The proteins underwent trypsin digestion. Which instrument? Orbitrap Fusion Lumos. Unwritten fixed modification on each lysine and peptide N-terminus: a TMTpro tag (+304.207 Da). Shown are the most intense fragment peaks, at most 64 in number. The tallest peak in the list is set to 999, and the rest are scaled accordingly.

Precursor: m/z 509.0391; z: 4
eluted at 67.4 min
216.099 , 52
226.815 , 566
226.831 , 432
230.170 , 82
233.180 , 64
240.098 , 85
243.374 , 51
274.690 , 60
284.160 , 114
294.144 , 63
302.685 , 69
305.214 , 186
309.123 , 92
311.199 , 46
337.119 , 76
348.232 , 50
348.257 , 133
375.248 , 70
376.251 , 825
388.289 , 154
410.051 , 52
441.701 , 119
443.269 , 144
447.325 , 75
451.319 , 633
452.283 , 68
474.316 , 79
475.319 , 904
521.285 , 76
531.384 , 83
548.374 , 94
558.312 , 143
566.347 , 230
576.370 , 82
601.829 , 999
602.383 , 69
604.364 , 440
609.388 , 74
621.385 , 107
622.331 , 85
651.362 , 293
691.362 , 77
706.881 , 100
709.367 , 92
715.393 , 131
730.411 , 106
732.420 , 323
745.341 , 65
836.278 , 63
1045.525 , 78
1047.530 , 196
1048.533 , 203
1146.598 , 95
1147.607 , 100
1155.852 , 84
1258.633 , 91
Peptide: AVEQVSTEMFRK - 99%
Calculated mass: 2032.1272 Da
Fragment annotation: cleaved tag (305.21), a1 (348.26), b1 (376.25), y4(2+) (443.27), a2 (447.33), y1 (451.32), b2 (475.32), y6(2+) (558.31), a3 (576.37), y7(2+) (601.83), b3 (604.36), y8(2+) (651.36), y9-NH3(2+) (706.88), y9(2+) (715.39), b4 (732.42)